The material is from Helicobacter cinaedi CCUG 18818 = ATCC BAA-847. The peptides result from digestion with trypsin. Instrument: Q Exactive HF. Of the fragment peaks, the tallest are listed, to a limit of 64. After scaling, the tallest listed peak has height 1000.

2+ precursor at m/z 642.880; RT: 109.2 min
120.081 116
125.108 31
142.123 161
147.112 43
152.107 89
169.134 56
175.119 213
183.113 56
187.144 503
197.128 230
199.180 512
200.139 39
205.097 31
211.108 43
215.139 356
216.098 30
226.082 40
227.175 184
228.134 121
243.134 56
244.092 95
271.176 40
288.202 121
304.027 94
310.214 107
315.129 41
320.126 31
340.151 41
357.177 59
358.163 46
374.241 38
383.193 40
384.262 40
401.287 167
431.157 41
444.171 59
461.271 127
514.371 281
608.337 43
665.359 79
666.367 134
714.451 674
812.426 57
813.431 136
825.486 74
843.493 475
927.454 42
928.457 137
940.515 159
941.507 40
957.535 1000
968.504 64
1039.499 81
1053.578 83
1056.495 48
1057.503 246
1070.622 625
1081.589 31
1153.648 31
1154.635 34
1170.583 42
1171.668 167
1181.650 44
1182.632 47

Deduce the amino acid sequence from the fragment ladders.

Precursor neutral mass is 1283.745 Da (m/z 642.880, charge state 2+).

y series read C-terminus first; origin at water plus a proton (19.018):
y1 175.119: +156.101 = R
y2 288.202: +113.083 = L/I
y3 401.287: +113.085 = L/I
y4 514.371: +113.084 = L/I
y6 714.451: +200.080 = a mass that would fit A + E
y7 843.493: +129.042 = E
y8 957.535: +114.042 = N
y9 1070.622: +113.087 = L/I
y10 1171.668: +101.046 = T
MH+ exceeds the last y ion by 113.08, corresponding to L/I

These steps get as far as LTLNE<200.080>LLLR, leaving the gaps open. Read L as L or I.

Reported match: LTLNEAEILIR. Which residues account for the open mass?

AE weighs 200.080, for the gap of 200.080.
The whole peptide comes to 1283.745 Da, against 1283.745 measured.

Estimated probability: 0.99
Peak labels: 957.54 is y8, 714.45 is y6, 1070.62 is y9, 187.14 is a2, 843.49 is y7, 215.14 is b2, 514.37 is y4, 197.13 is b2-H2O, 175.12 is y1, 401.29 is y3, 1171.67 is y10, 940.52 is y8-NH3, 228.13 is internal-LN, 288.20 is y2, 310.21 is b3-H2O, 244.09 is internal-NE, 825.49 is y7-H2O, 444.17 is internal-NEAE, 357.18 is internal-LNE, 243.13 is internal-EI, 315.13 is internal-NEA, 384.26 is y3-NH3, 271.18 is y2-NH3, 226.08 is internal-NE-H2O, 200.14 is internal-LN-CO, 1154.64 is y10-NH3, 1153.65 is y10-H2O, 216.10 is internal-NE-CO
Further peaks fit a co-eluting peptide: LLEDFGFSNIK [z=2] - 147.11 is y1, 227.18 is b2, 374.24 is y3, 461.27 is y4, 608.34 is y5, 665.36 is y6, 812.43 is y7, 927.45 is y8, 1056.50 is y9